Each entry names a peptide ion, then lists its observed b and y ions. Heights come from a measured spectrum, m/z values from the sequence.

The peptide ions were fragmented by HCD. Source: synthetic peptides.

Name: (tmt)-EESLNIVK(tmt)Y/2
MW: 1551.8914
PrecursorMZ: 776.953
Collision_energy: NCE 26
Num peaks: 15
359.213 15 b1
488.255 27 b2
539.339 36 y2
575.287 16 b3
638.407 28 y3
686.416 100 b8 2+
688.371 16 b4
751.492 13 y4
802.414 28 b5
865.534 22 y5
915.498 37 b6
978.619 13 y6
1014.567 34 b7
1065.651 28 y7
1194.693 21 y8

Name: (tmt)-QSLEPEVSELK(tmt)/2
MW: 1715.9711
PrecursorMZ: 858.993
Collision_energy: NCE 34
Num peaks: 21
358.229 60 b1
376.276 50 y1
445.261 41 b2
489.360 32 y2
515.803 2 y7 2+
558.345 36 b3
618.402 10 y3
687.387 100 b4
705.434 25 y4
784.440 2 b5
804.503 13 y5
913.483 11 b6
933.545 3 y6
1012.551 8 b7
1030.598 55 y7
1099.583 3 b8
1159.641 9 y8
1228.626 6 b9
1272.725 4 y9
1341.710 3 b10
1359.757 7 y10

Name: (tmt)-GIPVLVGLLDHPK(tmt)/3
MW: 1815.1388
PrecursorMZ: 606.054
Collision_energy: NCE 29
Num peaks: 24
305.697 32 y3 2+
363.211 10 y4 2+
376.276 6 y1
400.276 11 b2
419.753 11 y5 2+
473.328 100 y2
476.295 6 y6 2+
504.806 11 y7 2+
554.340 5 y8 2+
596.397 14 b4
610.387 19 y3
610.882 2 y9 2+
672.416 42 b11 2+
708.942 14 y11 2+
709.481 26 b5
725.414 19 y4
808.549 12 b6
838.498 10 y5
865.571 23 b7
951.582 2 y6
978.655 9 b8
1008.604 6 y7
1091.739 5 b9
1206.766 27 b10

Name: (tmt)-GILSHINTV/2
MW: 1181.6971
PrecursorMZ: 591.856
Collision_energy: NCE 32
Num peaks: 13
110.071 26 imm. H
219.134 6 y2
333.177 5 y3
369.229 100 b5 2+
400.276 5 b2
425.771 28 b6 2+
446.261 1 y4
482.793 58 b7 2+
513.360 10 b3
533.316 15 b8 2+
600.392 37 b4
737.451 31 b5
850.535 8 b6

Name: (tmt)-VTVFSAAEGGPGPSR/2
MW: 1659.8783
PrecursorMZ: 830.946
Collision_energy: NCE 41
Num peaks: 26
175.119 42 y1
262.151 3 y2
329.239 100 b1
359.204 13 y3
414.204 2 y9 2+
416.225 5 y4
430.286 99 b2
513.278 26 y5
529.355 51 b3
570.299 16 y6
627.321 83 y7
676.423 31 b4
756.363 10 y8
763.455 29 b5
827.401 11 y9
834.492 20 b6
898.438 12 y10
905.529 14 b7
985.470 20 y11
1034.572 7 b8
1091.593 5 b9
1132.538 24 y12
1148.615 7 b10
1231.607 12 y13
1302.689 1 b12
1332.654 26 y14

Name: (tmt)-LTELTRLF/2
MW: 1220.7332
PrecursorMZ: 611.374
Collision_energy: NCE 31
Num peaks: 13
166.086 10 y1
279.170 11 y2
343.254 29 b1
435.271 4 y3
444.302 7 b2
472.292 100 b6 2+
528.834 31 b7 2+
573.345 41 b3
649.403 32 y5
686.429 45 b4
778.446 12 y6
787.476 17 b5
879.493 58 y7

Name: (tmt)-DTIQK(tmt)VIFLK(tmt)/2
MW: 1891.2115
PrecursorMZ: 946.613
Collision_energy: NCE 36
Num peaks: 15
345.197 26 b1
376.276 100 y1
446.245 26 b2
489.360 35 y2
522.826 21 b5 2+
572.361 23 b6 2+
628.903 20 b7 2+
636.428 45 y3
702.437 21 b8 2+
749.512 49 y4
758.979 27 b9 2+
774.518 86 y9 2+
1143.714 50 b6
1256.798 37 b7
1403.866 19 b8

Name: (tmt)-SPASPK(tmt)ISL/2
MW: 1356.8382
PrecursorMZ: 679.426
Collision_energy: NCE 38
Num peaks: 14
219.134 2 y2
317.202 100 b1
393.768 1 y5 2+
485.292 11 b3
513.821 25 b6 2+
521.329 3 y8 2+
570.363 17 b7 2+
572.324 20 b4
613.879 9 b8 2+
689.476 2 y4
786.529 23 y5
873.561 9 y6
944.598 3 y7
1041.651 26 y8

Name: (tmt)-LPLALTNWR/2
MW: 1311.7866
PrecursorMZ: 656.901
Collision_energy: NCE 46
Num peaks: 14
175.119 69 y1
343.254 100 b1
361.198 22 y2
440.307 15 b2
475.241 11 y3
553.391 41 b3
576.289 13 y4
624.428 53 b4
689.373 10 y5
737.512 11 b5
760.410 19 y6
838.560 3 b6
873.494 10 y7
970.547 48 y8

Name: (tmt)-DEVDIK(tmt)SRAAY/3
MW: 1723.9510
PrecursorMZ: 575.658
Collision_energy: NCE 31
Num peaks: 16
182.081 12 y1
253.118 5 y2
345.197 12 b1
462.777 1 y6 2+
474.240 13 b2
480.257 1 y4
519.319 100 y7 2+
567.289 3 y5
573.308 5 b3
576.832 5 y8 2+
579.842 14 b6 2+
623.358 4 b7 2+
626.367 5 y9 2+
688.335 44 b4
690.888 6 y10 2+
801.419 1 b5

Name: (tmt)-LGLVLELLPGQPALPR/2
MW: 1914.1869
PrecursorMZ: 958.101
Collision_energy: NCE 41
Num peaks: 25
175.119 13 y1
272.172 33 y2
343.254 42 b1
385.256 9 y3
400.276 86 b2
456.293 4 y4
513.360 100 b3
553.346 32 y5
612.428 71 b4
681.404 4 y6
725.512 38 b5
738.426 6 y7
835.478 62 y8
854.555 89 b6
948.562 20 y9
967.639 48 b7
1061.647 32 y10
1080.723 23 b8
1190.689 20 y11
1303.773 30 y12
1362.856 1 b11
1402.842 18 y13
1515.926 6 y14
1572.947 20 y15
1741.083 2 b15

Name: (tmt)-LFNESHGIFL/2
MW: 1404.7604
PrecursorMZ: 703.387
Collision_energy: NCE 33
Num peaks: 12
279.170 5 y2
343.254 2 b1
479.253 21 b6 2+
507.764 100 b7 2+
564.306 30 b8 2+
586.335 2 y5
604.366 1 b3
637.840 11 b9 2+
733.408 6 b4
820.440 12 b5
957.499 2 b6
1014.521 2 b7

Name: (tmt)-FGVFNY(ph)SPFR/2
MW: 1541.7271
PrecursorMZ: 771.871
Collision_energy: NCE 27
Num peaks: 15
175.119 100 y1
377.239 87 b1
419.240 42 y3
434.260 46 b2
506.272 15 y4
533.328 94 b3
680.397 27 b4
794.440 22 b5
863.345 21 y6
1010.413 55 y7
1037.469 13 b6
1109.482 13 y8
1124.502 38 b7
1166.503 46 y9
1368.623 25 b9

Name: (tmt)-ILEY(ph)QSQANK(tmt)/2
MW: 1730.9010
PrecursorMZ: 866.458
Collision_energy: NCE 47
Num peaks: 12
343.254 100 b1
376.276 31 y1
456.338 41 b2
490.319 18 y2
561.356 16 y3
585.381 41 b3
689.414 3 y4
776.446 7 y5
828.411 6 b4
904.505 1 y6
956.469 3 b5
1043.501 1 b6